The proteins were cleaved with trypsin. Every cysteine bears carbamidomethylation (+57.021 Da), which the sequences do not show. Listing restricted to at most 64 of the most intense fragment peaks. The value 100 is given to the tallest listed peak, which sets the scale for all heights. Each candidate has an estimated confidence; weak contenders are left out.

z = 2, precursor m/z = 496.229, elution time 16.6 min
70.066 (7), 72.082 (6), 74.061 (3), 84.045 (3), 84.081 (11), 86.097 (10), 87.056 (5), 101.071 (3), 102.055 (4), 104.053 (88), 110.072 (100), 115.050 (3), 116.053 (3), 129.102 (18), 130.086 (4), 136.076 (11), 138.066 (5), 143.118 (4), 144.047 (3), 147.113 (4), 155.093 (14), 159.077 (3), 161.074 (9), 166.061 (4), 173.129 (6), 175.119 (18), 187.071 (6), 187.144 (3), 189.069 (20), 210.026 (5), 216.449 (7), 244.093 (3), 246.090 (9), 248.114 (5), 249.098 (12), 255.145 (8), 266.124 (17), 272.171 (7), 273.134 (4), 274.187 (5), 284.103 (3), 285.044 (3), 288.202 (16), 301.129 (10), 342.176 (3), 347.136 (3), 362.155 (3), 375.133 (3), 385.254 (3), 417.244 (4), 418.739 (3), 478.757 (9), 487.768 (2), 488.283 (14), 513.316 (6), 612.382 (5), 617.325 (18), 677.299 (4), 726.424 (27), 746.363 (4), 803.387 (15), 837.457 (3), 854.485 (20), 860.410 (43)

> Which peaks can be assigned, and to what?
84.045,imm E-H2O
86.097,imm L/I
102.055,imm E
104.053,imm M
161.074,a2
175.119,y1
189.069,b2
244.093,int GGE
246.090,b3
288.202,y2
347.136,a4
375.133,b4
417.244,y3
488.283,y4
617.325,y5
746.363,y6
803.387,y7
860.410,y8

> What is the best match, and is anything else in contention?
MGGEEAEIR
Assignment confidence: near certain, 99%
Likely also present: HQNVQLPR (2+), giving b2 266.124, y2 272.171, y3 385.254, y4 513.316, y5 612.382, y6 726.424, y7 854.485